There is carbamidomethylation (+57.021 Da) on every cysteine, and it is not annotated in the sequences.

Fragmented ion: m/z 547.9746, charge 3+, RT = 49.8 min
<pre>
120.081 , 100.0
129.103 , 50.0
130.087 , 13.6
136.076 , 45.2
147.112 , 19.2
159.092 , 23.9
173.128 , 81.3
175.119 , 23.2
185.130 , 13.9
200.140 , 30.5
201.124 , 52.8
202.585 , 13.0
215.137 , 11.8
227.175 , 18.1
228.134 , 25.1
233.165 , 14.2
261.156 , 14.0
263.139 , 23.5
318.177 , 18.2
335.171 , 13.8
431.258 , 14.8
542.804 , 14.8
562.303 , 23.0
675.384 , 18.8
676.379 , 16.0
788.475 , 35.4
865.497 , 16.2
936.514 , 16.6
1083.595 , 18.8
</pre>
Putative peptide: NLTNPNTVIIMIGNK
Assignment confidence: 99%
Precursor error: +6.1 ppm | Explained intensity: 34% | Backbone bonds with an ion: 8 of 14 | Precursor neutral mass: 1640.902 Da | Order not shown by the fragments: N1-L2, T3-V8
What each peak is:
- 129.103: y1-H2O
- 130.087: y1-NH3
- 147.112: y1
- 200.140: a2
- 228.134: b2
- 261.156: y2
- 318.177: y3
- 431.258: y4
- 562.303: y5
- 675.384: y6
- 788.475: y7

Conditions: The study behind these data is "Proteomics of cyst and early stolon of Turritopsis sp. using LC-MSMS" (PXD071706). Recorded for this sample: organism: Turritopsis sp; material: early stolon; treatment: mechanical injury. Protein digestion was performed with trypsin. Spectra from LTQ Orbitrap, fragmentation method HCD.